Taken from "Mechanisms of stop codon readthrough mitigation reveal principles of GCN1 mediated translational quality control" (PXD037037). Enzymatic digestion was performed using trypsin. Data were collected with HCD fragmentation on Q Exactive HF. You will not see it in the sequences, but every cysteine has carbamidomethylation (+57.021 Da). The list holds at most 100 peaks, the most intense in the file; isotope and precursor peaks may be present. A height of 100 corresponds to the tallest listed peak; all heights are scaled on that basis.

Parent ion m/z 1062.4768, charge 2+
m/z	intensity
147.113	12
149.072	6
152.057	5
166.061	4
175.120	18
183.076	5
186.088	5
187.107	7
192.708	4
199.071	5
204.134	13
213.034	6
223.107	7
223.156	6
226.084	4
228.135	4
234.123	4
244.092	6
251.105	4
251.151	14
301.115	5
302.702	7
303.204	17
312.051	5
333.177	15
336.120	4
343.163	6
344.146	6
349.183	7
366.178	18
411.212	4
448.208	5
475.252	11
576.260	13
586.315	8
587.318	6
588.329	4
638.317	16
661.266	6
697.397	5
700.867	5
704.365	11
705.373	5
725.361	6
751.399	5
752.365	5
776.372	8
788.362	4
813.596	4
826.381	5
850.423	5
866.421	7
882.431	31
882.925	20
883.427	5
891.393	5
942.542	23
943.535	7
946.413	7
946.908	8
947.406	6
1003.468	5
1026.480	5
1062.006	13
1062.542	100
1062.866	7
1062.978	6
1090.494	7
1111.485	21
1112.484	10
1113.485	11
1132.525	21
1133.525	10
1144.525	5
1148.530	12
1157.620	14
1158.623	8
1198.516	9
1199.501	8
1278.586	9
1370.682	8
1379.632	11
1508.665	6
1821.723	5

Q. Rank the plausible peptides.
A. VDQGSEETTSSHDIYGDVGK (99%)

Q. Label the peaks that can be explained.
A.
mz,ion
147.113,y1
187.107,a2
204.134,y2
301.115,internal DQG
303.204,y3
336.120,internal YGD
343.163,b3
366.178,internal HDI
475.252,y5
638.317,y6
751.399,y7
866.421,y8
891.393,y17 2+
946.413,y18-H2O 2+
946.908,y18-H2O 2+ iso1
947.406,y18-H2O 2+ iso2
1003.468,y9
1090.494,y10
1278.586,y12
1379.632,y13
1508.665,y14
1821.723,b17

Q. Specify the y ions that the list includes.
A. y1, y2, y3, y5, y6, y7, y8, y9, y10, y12, y13, y14 and y17.